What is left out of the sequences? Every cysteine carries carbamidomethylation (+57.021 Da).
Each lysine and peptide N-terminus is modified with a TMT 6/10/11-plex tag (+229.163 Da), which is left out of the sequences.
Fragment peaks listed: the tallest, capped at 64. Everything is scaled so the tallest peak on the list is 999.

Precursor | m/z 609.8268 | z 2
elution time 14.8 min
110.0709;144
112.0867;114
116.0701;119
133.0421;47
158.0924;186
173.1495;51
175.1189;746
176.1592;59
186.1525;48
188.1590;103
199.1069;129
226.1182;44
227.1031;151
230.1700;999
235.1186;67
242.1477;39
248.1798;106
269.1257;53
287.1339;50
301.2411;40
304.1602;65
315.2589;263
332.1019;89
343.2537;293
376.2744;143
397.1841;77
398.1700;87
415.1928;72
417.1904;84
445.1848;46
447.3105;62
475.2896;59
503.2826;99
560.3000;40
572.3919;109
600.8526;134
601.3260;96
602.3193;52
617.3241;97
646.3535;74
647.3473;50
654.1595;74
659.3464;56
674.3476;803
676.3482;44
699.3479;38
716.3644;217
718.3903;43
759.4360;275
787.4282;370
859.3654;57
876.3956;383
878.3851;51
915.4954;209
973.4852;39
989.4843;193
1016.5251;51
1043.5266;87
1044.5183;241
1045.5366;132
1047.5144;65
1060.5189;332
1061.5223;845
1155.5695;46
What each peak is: {"y1": 175.12, "y2": 304.16, "y5": 602.32, "y6": 659.35, "y7": 716.36, "y8": 876.40, "b1": 343.25, "b2": 503.28, "b3": 560.30, "b4": 617.32, "b5": 674.35, "b6": 787.43, "b7": 915.50, "b8": 1044.52, "y1-NH3": 158.09, "y2-NH3": 287.13, "y3-NH3": 415.19, "y7-NH3": 699.35, "y8-NH3": 859.37, "a1": 315.26, "a2": 475.29, "a5": 646.35, "a6": 759.44, "int(IQ)": 242.15, "int(CGGG)": 332.10, "Imm-R-NH3": 112.09, "Imm-C(cam)": 133.04, "intact tag": 230.17}
Leading candidate: LCGGGIQER
Conf.: 0.99
Formula: C47[13C]4H88N15[15N]O16S | Theoretical neutral mass: 1217.6389 Da | Precursor mass error: +0.1 ppm | Backbone bonds with an ion: 8 of 8 | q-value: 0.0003 | Protein: Spondin-1 (SPON1, Q9HCB6) | Observed mass: 1217.639 Da | Order taken from the database: none

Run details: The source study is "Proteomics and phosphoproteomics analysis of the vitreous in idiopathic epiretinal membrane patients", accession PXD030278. The sample was sourced from Homo sapiens. The sample: material: vitreous humor. The peptides result from digestion with trypsin. Instrument: Orbitrap Exploris 480; fragmentation: HCD.